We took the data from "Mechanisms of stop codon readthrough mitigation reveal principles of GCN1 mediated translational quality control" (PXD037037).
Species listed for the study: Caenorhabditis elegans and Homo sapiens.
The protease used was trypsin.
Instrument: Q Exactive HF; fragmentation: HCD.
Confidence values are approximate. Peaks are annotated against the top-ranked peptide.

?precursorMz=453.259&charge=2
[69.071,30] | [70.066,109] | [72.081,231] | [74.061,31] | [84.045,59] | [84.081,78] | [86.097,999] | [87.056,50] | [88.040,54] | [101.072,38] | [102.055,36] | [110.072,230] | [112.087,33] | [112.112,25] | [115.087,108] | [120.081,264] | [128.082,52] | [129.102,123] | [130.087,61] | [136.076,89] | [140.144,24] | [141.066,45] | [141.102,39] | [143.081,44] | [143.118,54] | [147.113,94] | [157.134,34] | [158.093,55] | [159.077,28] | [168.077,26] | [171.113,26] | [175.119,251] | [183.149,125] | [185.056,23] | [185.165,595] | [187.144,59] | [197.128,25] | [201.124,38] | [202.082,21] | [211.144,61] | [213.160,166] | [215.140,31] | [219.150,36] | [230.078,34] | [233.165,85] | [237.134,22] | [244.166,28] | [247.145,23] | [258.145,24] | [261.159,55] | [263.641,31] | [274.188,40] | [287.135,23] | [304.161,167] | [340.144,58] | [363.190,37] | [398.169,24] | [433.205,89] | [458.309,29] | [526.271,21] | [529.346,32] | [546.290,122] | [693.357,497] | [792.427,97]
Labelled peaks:
- 72.08: imm(V)
- 84.05: imm(E-H2O)
- 86.10: imm(L/I)
- 102.06: imm(E)
- 112.09: imm(R-NH3)
- 120.08: imm(F)
- 158.09: y1-NH3
- 175.12: y1
- 185.17: a2
- 213.16: b2
- 219.15: internal VF-CO
- 233.17: internal FL-CO
- 247.15: internal VF
- 261.16: internal FL
- 287.14: y2-NH3
- 304.16: y2
- 433.21: y3
- 546.29: y4
- 693.36: y5
- 792.43: y6
Rank 1: IVFLEER, probability 99%
Formula: C42H68N10O12; Share of listed intensity explained: 63%; Backbone bonds with an ion: 6 of 6; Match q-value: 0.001; From protein: Homeobox protein cut-like ceh-44 (ceh-44, Q9BL02); Protein positions: 250-256; Measured neutral mass: 904.503 Da